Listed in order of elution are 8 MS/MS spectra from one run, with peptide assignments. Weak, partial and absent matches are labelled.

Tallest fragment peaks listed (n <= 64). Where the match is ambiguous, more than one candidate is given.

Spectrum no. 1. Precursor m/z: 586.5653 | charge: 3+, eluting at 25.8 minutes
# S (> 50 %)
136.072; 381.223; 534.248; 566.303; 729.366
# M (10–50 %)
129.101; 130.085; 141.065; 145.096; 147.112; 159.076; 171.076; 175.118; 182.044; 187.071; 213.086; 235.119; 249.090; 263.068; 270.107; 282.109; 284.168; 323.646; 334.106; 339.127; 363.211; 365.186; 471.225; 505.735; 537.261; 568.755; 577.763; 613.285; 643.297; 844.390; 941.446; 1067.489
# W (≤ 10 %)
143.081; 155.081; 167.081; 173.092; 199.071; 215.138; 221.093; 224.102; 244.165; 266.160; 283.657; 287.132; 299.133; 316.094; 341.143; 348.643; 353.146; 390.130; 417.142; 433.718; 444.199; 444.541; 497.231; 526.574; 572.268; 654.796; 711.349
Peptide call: ADM(+15.99)TASGS(+79.97)PDYGQPHK - firm
Protein match: Friend leukemia integration 1 transcription factor (FLI1, Q01543); Organism: Homo sapiens; Order not fixed by the main ion series: A1-D2, T4-S8, G12-Q13
Labelled peaks:
mz,ion
147.112,y1+
284.168,y2+
381.223,y3+
566.303,y5+
283.657,y5++
729.366,y6+
365.186,y6++
844.390,y7+
941.446,y8+
471.225,y8++
187.071,b2+
334.106,b3+
129.101,y1-H2O+
130.085,y1-NH3+
266.160,y2-H2O+
363.211,y3-H2O+
505.735,y9-H3PO4++
1067.489,y10-H3PO4+
534.248,y10-H3PO4++
577.763,y11-H3PO4++
613.285,y12-H3PO4++
270.107,b3-CH4SO+
316.094,b3-H2O+
417.142,b4-H2O+
159.076,a2+
145.096,int TA-CO
155.081,int TA-H2O
173.092,int TA
213.086,int PD
221.093,int YG
235.119,int PH
249.090,int M(+15.99)T
263.068,int DM(+15.99)

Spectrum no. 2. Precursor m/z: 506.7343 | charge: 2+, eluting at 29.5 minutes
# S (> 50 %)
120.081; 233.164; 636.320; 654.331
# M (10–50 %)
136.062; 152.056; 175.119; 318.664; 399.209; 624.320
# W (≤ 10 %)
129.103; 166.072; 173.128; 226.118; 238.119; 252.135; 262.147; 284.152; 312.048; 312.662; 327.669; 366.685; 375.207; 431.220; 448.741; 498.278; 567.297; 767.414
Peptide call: FISS(+79.97)VHSR - firm
Protein match: TLR adapter interacting with SLC15A4 on the lysosome (TASL, Q9HAI6); Organism: Homo sapiens; Order not fixed by the main ion series: F1-S4
Labelled peaks:
mz,ion
175.119,y1+
262.147,y2+
399.209,y3+
498.278,y4+
567.297,y5-H3PO4+
284.152,y5-H3PO4++
654.331,y6-H3PO4+
327.669,y6-H3PO4++
767.414,y7-H3PO4+
233.164,a2+
120.081,F immonium

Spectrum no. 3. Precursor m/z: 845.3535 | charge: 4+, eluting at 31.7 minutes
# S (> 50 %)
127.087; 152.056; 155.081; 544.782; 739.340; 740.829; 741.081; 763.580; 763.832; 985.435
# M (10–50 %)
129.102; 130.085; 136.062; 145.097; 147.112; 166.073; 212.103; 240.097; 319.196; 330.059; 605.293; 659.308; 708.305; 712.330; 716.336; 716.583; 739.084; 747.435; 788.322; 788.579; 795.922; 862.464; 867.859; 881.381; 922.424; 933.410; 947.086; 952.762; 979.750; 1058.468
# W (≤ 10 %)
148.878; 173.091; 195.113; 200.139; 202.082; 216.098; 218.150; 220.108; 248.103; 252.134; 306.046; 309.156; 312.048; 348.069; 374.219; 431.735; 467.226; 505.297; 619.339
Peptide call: ATGPPSQNSNIGTGRGS(+79.97)EGDC(+57.02)S(+79.97)PEDKNSVTAK - speculative; or ATGPPS(+79.97)QNSNIGTGRGSEGDC(+57.02)S(+79.97)PEDKNSVTAK - speculative; or ATGPPSQNS(+79.97)NIGTGRGSEGDC(+57.02)S(+79.97)PEDKNSVTAK - speculative; or AT(+79.97)GPPSQNSNIGTGRGSEGDC(+57.02)S(+79.97)PEDKNSVTAK - speculative
Localization is not certain.
Labelled peaks for the leading candidate:
mz,ion
147.112,y1+
218.150,y2+
319.196,y3+
505.297,y5+
619.339,y6+
747.435,y7+
374.219,y7++
862.464,y8+
431.735,y8++
544.782,y10++
173.091,b2+
129.102,y1-H2O+
130.085,y1-NH3+
200.139,y2-H2O+
659.308,y12-H3PO4++
155.081,b2-H2O+
212.103,b3-H2O+
309.156,b4-H2O+
145.097,a2+
216.098,int GTG
252.134,int GPP

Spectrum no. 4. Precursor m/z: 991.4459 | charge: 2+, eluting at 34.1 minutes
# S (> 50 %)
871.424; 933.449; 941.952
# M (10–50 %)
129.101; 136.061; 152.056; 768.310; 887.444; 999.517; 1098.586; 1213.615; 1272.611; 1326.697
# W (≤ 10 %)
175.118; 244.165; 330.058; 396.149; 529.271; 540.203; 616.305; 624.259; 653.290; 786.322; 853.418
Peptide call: S(+79.97)GSSQELDVKPSASPQER - tentative; or SGSS(+79.97)QELDVKPSASPQER - speculative; or SGS(+79.97)SQELDVKPSASPQER - speculative
Localization is not certain.
Protein match: Serine/arginine repetitive matrix protein 2 (SRRM2, Q9UQ35); Organism: Homo sapiens
Labelled peaks for the leading candidate:
mz,ion
175.118,y1+
529.271,y4+
616.305,y5+
871.424,y8+
999.517,y9+
1098.586,y10+
1213.615,y11+
1326.697,y12+
853.418,y8-H2O+
786.322,b8-H3PO4+

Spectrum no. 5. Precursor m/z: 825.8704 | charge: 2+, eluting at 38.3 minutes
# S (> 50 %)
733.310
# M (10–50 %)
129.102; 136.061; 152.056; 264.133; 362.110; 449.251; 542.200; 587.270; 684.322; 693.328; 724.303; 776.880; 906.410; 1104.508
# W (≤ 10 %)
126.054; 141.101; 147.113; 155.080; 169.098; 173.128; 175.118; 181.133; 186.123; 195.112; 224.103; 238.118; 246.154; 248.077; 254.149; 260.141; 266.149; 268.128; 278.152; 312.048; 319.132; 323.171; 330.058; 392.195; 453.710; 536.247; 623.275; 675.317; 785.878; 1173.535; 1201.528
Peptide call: GKPPS(+79.97)PTPWSGSNMK - firm
Protein match: Centrosomal protein CCDC61 (CCDC61, Q9Y6R9); Organism: Homo sapiens; Order not fixed by the main ion series: G1-K2, P3-S5, P6-T7, P8-W9, G11-S12
Labelled peaks:
mz,ion
147.113,y1+
278.152,y2+
392.195,y3+
536.247,y5+
623.275,y6+
906.410,y8+
453.710,y8++
1104.508,y10+
733.310,y13++
186.123,b2+
129.102,y1-H2O+
260.141,y2-H2O+
1173.535,y11-H3PO4+
587.270,y11-H3PO4++
684.322,y13-H3PO4++
724.303,y13-H2O++
169.098,b2-NH3+
266.149,b3-NH3+
449.251,b5-H3PO4+
776.880,parent-H3PO4++
195.112,int PP
362.110,int PPS(+79.97)

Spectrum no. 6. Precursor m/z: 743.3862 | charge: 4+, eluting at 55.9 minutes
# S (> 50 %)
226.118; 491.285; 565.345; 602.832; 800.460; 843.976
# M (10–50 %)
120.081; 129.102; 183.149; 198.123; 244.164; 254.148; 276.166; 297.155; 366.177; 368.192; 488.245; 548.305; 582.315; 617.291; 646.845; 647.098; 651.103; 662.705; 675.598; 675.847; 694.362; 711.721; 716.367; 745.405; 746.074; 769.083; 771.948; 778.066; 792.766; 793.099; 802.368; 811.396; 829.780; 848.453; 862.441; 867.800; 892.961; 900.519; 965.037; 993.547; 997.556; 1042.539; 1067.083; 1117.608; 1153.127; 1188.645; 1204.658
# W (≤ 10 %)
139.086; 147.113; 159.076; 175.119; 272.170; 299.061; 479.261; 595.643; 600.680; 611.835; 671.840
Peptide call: ASLPQAATFGELSGPLKPGS(+79.97)PYRPPVPR - firm
Protein match: Genetic suppressor element 1 (GSE1, Q14687); Organism: Homo sapiens; Order not fixed by the main ion series: A1-S2, P4-A7, T8-F9, G10-L12, S13-S20, P21-R23, P24-V26
Labelled peaks:
mz,ion
175.119,y1+
272.170,y2+
565.345,y5+
491.285,y8++
892.961,y16++
595.643,y16+++
1042.539,y19++
778.066,y21+++
675.598,y25++++
159.076,b2+
1204.658,y11-H3PO4+
602.832,y11-H3PO4++
771.948,y14-H3PO4++
800.460,y15-H3PO4++
843.976,y16-H3PO4++
900.519,y17-H3PO4++
965.037,y18-H3PO4++
993.547,y19-H3PO4++
1067.083,y20-H3PO4++
1117.608,y21-H3PO4++
1153.127,y22-H3PO4++
1188.645,y23-H3PO4++
254.148,b3-H2O+
479.261,b5-H2O+
244.164,a3+
198.123,int PQ-CO
226.118,int PQ
297.155,int PQA
368.192,int PQAA
120.081,F immonium
675.847,y25++++ M+1

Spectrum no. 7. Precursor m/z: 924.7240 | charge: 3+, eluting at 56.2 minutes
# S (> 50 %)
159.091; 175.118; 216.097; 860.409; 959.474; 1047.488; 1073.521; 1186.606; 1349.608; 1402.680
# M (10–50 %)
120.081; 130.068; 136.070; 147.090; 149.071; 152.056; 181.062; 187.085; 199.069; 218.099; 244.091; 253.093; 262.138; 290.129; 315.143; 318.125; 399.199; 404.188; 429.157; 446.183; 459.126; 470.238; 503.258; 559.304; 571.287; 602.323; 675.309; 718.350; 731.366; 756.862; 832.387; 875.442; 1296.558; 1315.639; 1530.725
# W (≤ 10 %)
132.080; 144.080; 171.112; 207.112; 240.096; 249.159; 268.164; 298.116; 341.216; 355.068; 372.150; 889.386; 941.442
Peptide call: SSSQYIES(+79.97)FWQSSQSQNFTAHDK - speculative; or SSS(+79.97)QYIESFWQSSQSQNFTAHDK - speculative; or SS(+79.97)SQYIESFWQSSQSQNFTAHDK - speculative; or S(+79.97)SSQYIESFWQSSQSQNFTAHDK - speculative
Localization is not certain.
Labelled peaks for the leading candidate:
mz,ion
262.138,y2+
399.199,y3+
470.238,y4+
571.287,y5+
718.350,y6+
832.387,y7+
1047.488,y9+
1349.608,y12+
675.309,y12++
244.091,b3-H2O+
372.150,b4-H2O+
120.081,F immonium
159.091,W immonium

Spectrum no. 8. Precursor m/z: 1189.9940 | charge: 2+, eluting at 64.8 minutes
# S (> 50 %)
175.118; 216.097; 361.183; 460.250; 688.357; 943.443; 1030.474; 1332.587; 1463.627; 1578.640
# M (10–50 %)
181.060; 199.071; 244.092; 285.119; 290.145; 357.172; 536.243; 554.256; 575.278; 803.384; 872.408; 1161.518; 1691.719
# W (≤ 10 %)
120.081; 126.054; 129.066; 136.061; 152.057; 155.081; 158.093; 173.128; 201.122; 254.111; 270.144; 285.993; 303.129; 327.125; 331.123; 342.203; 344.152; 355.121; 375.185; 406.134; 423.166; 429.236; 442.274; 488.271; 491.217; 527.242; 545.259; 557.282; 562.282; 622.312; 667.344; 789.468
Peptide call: SQSSSLLDMGNMSAS(+79.97)DLDVADR - firm
Protein match: Exocyst complex component 1 (EXOC1, Q9NV70); Organism: Homo sapiens; Order not fixed by the main ion series: S1-Q2, S4-S15
Labelled peaks:
mz,ion
175.118,y1+
290.145,y2+
361.183,y3+
460.250,y4+
575.278,y5+
688.357,y6+
803.384,y7+
216.097,b2+
303.129,b3+
158.093,y1-NH3+
344.152,y3-NH3+
872.408,y8-H3PO4+
943.443,y9-H3PO4+
1030.474,y10-H3PO4+
1161.518,y11-H3PO4+
1332.587,y13-H3PO4+
1463.627,y14-H3PO4+
1578.640,y15-H3PO4+
1691.719,y16-H3PO4+
199.071,b2-NH3+
285.119,b3-H2O+
173.128,int SL-CO
201.122,int SL
342.203,int LLD
375.185,int SSSL
429.236,int SLLD

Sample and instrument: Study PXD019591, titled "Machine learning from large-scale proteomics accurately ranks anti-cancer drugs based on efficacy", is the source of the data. In terms of species, the sample is from Homo sapiens. Recorded for this sample: material: cancer cell line. Protease used: trypsin. Mass spectrometer: Q Exactive Plus.